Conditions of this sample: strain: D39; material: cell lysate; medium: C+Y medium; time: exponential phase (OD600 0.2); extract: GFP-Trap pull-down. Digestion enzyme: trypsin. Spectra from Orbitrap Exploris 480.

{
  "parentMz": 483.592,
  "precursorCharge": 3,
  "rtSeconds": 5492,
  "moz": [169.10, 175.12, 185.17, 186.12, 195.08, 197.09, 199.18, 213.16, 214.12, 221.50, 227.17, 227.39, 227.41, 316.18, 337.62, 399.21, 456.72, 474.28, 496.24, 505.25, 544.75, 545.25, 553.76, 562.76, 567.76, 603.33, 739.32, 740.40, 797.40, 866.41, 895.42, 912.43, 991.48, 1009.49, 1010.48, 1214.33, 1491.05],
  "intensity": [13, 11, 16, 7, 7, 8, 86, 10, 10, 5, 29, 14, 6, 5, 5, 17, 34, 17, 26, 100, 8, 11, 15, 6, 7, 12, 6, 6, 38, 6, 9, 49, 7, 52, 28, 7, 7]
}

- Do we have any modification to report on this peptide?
  No, there is none to report.

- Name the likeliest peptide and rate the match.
  LLVNPDGHEWLR (confident, 99%)

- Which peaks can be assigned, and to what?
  {"175.12": "y1", "474.28": "y3", "603.33": "y4", "797.40": "y6", "399.21": "y6²⁺", "912.43": "y7", "456.72": "y7²⁺", "1009.49": "y8", "505.25": "y8²⁺", "227.17": "b2", "895.42": "y7-NH3", "991.48": "y8-H2O", "496.24": "y8-H2O²⁺", "553.76": "y9-NH3²⁺", "199.18": "a2", "185.17": "internal LV-CO", "186.12": "internal VN-CO", "213.16": "internal LV", "214.12": "internal VN"}

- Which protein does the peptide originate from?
  Cps2T (cps2T, Q9ZII4), residues 127 to 138.